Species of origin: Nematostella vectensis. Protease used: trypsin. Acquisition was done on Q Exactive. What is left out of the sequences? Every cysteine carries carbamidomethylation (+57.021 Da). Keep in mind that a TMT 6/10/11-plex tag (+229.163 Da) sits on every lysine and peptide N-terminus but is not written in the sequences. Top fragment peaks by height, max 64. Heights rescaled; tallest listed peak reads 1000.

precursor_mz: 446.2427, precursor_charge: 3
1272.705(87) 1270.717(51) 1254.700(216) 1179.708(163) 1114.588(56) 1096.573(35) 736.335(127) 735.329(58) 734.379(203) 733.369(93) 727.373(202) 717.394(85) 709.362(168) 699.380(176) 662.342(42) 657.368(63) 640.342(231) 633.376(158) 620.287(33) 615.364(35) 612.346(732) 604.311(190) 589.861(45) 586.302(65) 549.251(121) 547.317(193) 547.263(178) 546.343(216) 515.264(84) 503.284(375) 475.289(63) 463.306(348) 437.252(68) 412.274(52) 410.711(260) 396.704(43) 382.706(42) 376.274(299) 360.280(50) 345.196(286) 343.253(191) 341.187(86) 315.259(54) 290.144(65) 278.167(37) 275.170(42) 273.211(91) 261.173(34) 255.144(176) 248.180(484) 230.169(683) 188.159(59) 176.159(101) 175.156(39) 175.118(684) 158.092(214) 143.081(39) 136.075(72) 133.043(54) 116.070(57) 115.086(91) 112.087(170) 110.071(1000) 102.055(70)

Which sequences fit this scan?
{"ICHSM(+15.99)SK": 0.99}

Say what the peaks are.
110.071: immonium H; 133.043: immonium C(cam); 230.169: whole tag; 315.259: a1; 343.253: b1; 376.274: y1; 463.306: y2; 475.289: a2; 503.284: b2; 546.343: y3-CH4SO; 612.346: a3; 633.376: y4-CH4SO; 640.342: b3; 699.380: a4; 709.362: b4-H2O; 727.373: b4

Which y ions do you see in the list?
y1 and y2.

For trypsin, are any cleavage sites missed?
There are none.

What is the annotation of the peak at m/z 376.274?
That's y1 at m/z 376.274, in other words the last residue (K), charge 1+.